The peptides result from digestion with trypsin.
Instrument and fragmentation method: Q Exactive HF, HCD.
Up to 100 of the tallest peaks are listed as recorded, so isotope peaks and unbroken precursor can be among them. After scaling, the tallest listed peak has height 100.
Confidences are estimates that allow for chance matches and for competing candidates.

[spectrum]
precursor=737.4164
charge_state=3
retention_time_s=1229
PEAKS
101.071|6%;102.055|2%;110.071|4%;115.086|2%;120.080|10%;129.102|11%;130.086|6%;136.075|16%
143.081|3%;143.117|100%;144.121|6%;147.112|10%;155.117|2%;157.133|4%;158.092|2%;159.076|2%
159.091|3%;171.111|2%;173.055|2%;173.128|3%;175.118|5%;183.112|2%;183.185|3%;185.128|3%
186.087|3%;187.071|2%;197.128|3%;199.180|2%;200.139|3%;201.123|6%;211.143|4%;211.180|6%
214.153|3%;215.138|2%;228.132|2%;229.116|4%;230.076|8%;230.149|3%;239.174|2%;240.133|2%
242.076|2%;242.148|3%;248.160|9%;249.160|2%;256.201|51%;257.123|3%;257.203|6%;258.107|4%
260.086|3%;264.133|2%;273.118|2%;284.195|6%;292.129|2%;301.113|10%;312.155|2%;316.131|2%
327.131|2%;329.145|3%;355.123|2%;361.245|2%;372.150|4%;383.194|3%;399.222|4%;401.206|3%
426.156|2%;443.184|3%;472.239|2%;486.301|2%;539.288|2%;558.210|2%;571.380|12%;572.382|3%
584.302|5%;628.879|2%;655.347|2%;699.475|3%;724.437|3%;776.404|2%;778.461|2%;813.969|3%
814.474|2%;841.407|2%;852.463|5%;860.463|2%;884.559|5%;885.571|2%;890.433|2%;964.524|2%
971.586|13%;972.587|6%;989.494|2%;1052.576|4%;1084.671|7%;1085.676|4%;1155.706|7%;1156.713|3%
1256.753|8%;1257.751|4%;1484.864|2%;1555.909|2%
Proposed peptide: [Carbamidomethyl]-LLDNAAADLTAISGQKPLITK (confidence 90%)
Modified residues: carbamidomethylation on the N-terminus
Elemental formula: C97H168N26O32
Monoisotopic mass: 2209.2318 Da
Share of listed intensity explained: 76%
Bond coverage: 17 of 20
Neutral mass: 2209.227 Da
Order taken from the database: N4-A5, G14-Q15, P17-L18
What each peak is: 101.071: immonium Q | 115.086: internal AA-28 | 129.102: y1-18 | 130.086: y1-17 | 143.081: internal AA | 143.117: a1 | 144.121: a1 13C | 147.112: y1 | 157.133: internal AI-28 | 158.092: internal NA-28 | 159.076: internal AD-28 | 171.111: b1 | 173.128: internal IS-28 | 183.112: internal IS-18 | 185.128: internal AI | 186.087: internal NA | 187.071: internal AD | 197.128: internal LT-18 | 201.123: internal IS | 211.143: internal PL | 215.138: internal LT | 229.116: internal LD | 230.076: internal DN | 230.149: y2-18 | 248.160: y2 | 256.201: a2 | 257.123: internal NAA | 257.203: a2 13C | 258.107: internal AAD | 273.118: internal SGQ | 284.195: b2 | 301.113: internal DNA | 329.145: internal AAAD | 361.245: y3 | 372.150: internal DNAA | 399.222: b3 | 486.301: y9^2 | 571.380: y5 | 572.382: y5 13C | 584.302: b5 | 628.879: y12^2 | 655.347: b6 | 699.475: y6 | 778.461: y15^2 | 813.969: y16^2 | 814.474: y16^2 13C | 841.407: b8 | 884.559: y8 | 971.586: y9 | 972.587: y9 13C | 1084.671: y10 | 1085.676: y10 13C | 1155.706: y11 | 1156.713: y11 13C | 1256.753: y12 | 1257.751: y12 13C | 1484.864: y14 | 1555.909: y15